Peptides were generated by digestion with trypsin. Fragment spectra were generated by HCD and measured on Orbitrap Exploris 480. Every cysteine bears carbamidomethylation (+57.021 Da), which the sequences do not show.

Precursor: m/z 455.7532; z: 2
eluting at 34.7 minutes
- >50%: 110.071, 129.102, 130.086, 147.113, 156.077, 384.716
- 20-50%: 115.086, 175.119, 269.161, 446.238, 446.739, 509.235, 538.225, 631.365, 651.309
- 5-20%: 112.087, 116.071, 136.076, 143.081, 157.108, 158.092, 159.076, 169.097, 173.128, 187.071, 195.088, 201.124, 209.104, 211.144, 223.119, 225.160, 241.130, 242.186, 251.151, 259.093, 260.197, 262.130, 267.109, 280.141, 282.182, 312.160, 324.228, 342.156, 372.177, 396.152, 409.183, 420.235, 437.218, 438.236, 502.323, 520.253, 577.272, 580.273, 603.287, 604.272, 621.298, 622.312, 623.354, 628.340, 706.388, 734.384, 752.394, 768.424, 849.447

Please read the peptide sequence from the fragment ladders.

Precursor: m/z 455.7532; charge: 2+; neutral mass: 909.492 Da.

For the y series, read from the C-terminus and start from water plus a proton (19.018):
y1 147.113: +128.095 = K
y2 260.197: +113.084 = L/I
y4 502.323: +242.126 = a gap that fits E + L/I, or K + N (order open)
y5 631.365: +129.042 = E
y6 768.424: +137.059 = H
Mass difference, last y ion to MH+: 142.08 = a gap consistent with A + A

The b-ion series, read from the N-terminus, with a start of 1.007 (one proton):
b2 143.081: +142.074 = a gap consistent with A + A
b3 280.141: +137.060 = H
b4 409.183: +129.042 = E
b5 538.225: +129.042 = E
b6 651.309: +113.084 = L/I
MH+ - H2O - last b ion: 241.18 = a gap that fits K + L/I (order open)

So far the sequence reads [142.074 Da]HEELLK, with masses in place of the unread parts. L = Leu or Ile.

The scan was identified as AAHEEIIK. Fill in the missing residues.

Gap 142.074 -> AA (142.074)
Total: 909.492 Da calculated, 909.492 Da from the precursor.

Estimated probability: 99%
Assignments: 147.113 y(1)+, 260.197 y(2)+, 502.323 y(4)+, 631.365 y(5)+, 768.424 y(6)+, 384.716 y(6)++, 420.235 y(7)++, 143.081 b(2)+, 280.141 b(3)+, 409.183 b(4)+, 538.225 b(5)+, 651.309 b(6)+, 129.102 y(1)-H2O+, 130.086 y(1)-NH3+, 242.186 y(2)-H2O+, 262.130 b(3)-H2O+, 115.086 a(2)+, 209.104 AH internal, 259.093 EE internal, 267.109 HE internal, 372.177 EEI internal, 396.152 HEE internal, 509.235 HEEI internal, 110.071 imm(H)